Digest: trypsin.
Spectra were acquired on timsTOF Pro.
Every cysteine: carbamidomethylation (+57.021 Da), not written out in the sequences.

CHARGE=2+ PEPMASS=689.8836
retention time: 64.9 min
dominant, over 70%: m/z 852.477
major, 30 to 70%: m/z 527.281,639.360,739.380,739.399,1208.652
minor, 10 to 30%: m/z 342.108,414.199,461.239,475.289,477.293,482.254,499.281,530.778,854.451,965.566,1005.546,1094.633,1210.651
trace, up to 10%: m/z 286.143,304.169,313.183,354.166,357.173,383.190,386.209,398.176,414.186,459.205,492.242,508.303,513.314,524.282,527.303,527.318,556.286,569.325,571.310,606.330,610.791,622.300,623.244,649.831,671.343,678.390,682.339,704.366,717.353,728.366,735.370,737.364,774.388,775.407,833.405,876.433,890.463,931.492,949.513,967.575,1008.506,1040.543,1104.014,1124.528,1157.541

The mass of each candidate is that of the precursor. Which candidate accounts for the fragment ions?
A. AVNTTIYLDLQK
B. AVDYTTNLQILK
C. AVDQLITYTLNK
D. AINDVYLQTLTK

The answer is C, AVDQLITYTLNK. Ion matches (b and y): 2 for A, 2 for B, 8 for C and 2 for D.

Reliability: 99%
Marked peaks: {"475.289": "y4", "739.399": "y6", "852.477": "y7", "965.566": "y8", "1208.652": "y10", "286.143": "b3", "414.199": "b4", "527.281": "b5", "492.242": "internal YTLN"}